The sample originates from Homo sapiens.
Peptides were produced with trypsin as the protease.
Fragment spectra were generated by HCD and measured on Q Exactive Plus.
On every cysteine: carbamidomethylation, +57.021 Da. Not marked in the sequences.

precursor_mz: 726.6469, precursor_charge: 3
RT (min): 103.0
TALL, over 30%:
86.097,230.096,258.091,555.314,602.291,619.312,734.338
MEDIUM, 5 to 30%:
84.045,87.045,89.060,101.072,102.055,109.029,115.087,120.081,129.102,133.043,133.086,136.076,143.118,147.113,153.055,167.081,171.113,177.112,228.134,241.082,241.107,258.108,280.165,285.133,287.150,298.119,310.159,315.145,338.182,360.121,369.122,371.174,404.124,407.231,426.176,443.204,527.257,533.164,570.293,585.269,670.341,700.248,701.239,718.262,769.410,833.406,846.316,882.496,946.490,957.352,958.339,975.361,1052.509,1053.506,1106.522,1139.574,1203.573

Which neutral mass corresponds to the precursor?
The m/z less the proton mass (1.00728), all multiplied by 3, is 2176.919 Da.

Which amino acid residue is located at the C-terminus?
K, that is, lysine.

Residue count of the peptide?
17 amino acid residues.

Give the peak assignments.
mz,ion
84.045,immonium E-H2O
86.097,immonium L/I
101.072,a1
102.055,immonium E
129.102,y1-H2O
133.043,immonium C(cam)
147.113,y1
230.096,int(PC-CO)
258.091,int(PC)
258.108,int(QE)
287.150,a2
298.119,b2-NH3
310.159,y5^2+
315.145,b2
360.121,int(PDM[Oxidation])
371.174,int(PCL)
404.124,int(QCD)
407.231,y3
426.176,b3-NH3
443.204,b3
533.164,int(CDQE)
555.314,y5-CH4SO
570.293,y10-CH4SO^2+
585.269,int(PCLVD)
602.291,y10^2+
619.312,y5
670.341,y6-CH4SO
700.248,b5-H2O
701.239,b5-NH3
718.262,b5
734.338,y6
769.410,y7-CH4SO
833.406,y7
846.316,b6
882.496,y8-CH4SO
946.490,y8
957.352,b7-H2O
958.339,b7-NH3
975.361,b7
1106.522,y9
1139.574,y10-CH4SO
1203.573,y10

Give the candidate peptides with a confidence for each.
QWQCDQEPCLVDPDM[Oxidation]IK - 0.99

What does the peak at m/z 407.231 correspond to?
The identity of the m/z 407.231 peak is y3: the last 3 residues (MIK), charge 1+.

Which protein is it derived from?
Tubulointerstitial nephritis antigen-like (TINAGL1, Q9GZM7), residues 132 to 148.